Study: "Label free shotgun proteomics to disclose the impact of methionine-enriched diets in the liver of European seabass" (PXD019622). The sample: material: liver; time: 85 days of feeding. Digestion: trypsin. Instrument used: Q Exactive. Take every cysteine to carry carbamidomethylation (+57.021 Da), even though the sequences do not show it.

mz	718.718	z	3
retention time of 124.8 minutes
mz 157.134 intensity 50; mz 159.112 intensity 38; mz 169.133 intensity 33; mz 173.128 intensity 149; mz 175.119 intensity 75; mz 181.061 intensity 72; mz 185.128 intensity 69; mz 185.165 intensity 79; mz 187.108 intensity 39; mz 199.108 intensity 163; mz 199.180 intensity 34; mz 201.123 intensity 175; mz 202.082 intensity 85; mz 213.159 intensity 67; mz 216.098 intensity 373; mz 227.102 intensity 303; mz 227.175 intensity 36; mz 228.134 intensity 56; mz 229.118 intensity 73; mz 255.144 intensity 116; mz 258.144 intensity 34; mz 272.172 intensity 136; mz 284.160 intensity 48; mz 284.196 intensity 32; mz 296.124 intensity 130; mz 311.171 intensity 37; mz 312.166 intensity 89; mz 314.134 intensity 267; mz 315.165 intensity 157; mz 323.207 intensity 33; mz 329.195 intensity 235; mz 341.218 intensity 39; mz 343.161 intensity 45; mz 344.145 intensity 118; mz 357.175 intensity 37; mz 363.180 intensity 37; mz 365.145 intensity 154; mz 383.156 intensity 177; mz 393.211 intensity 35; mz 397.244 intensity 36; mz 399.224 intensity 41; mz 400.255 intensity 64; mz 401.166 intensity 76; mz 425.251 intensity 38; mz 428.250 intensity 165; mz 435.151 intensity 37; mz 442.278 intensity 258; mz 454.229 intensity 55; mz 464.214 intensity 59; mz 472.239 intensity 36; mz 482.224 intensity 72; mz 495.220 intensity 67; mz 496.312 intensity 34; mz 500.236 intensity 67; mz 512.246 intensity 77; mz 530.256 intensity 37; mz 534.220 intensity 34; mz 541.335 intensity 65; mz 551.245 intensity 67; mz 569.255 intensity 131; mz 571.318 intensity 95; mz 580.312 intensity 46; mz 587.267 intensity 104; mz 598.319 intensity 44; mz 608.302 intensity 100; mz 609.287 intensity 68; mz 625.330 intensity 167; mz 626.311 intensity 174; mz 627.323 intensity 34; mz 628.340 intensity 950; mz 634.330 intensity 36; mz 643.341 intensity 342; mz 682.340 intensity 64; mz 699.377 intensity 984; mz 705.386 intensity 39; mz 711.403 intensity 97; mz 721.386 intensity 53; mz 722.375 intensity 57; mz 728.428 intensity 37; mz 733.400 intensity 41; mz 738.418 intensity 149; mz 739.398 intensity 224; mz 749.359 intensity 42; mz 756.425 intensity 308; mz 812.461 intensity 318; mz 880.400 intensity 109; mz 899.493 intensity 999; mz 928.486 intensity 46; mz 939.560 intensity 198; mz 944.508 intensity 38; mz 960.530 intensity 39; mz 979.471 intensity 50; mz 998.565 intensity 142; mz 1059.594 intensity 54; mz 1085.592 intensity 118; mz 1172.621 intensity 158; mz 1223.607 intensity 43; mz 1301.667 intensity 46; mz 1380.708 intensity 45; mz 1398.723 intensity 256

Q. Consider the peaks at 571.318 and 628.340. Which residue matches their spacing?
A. That is a gap of 57.022, so it matches glycine (G) (residue mass 57.021).

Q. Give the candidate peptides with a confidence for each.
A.
1. SQLSNLIPESSVSIAGELGPR: 0.99

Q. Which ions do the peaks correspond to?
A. 157.134 = internal-IA-CO; 159.112 = internal-SV-CO; 173.128 = internal-LS-CO; 175.119 = y1; 185.128 = internal-IA; 187.108 = internal-SV; 199.108 = internal-PE-CO; 199.180 = internal-LI-CO; 201.123 = internal-LS; 202.082 = internal-SN; 216.098 = b2; 227.102 = internal-PE; 227.175 = internal-LI; 228.134 = internal-NL; 255.144 = y2-NH3; 272.172 = y2; 296.124 = internal-PES-H2O; 311.171 = b3-H2O; 312.166 = y3-NH3; 314.134 = internal-PES; 315.165 = internal-LSN; 329.195 = y3; 341.218 = internal-NLI; 357.175 = internal-GELG; 401.166 = internal-PESS; 425.251 = y4-NH3; 428.250 = internal-LSNL; 442.278 = y4; 500.236 = internal-PESSV; 512.246 = b5-H2O; 530.256 = b5; 571.318 = y5; 587.267 = internal-PESSVS; 625.330 = b6-H2O; 626.311 = b6-NH3; 628.340 = y6; 643.341 = b6; 699.377 = y7; 728.428 = a7; 738.418 = b7-H2O; 739.398 = b7-NH3; 756.425 = b7; 812.461 = y8; 899.493 = y9; 998.565 = y10; 1085.592 = y11; 1172.621 = y12; 1301.667 = y13; 1380.708 = y14-H2O; 1398.723 = y14

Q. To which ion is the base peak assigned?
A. The peak at m/z 899.493 belongs to y9, i.e. the last 9 residues (SIAGELGPR), charge 1+.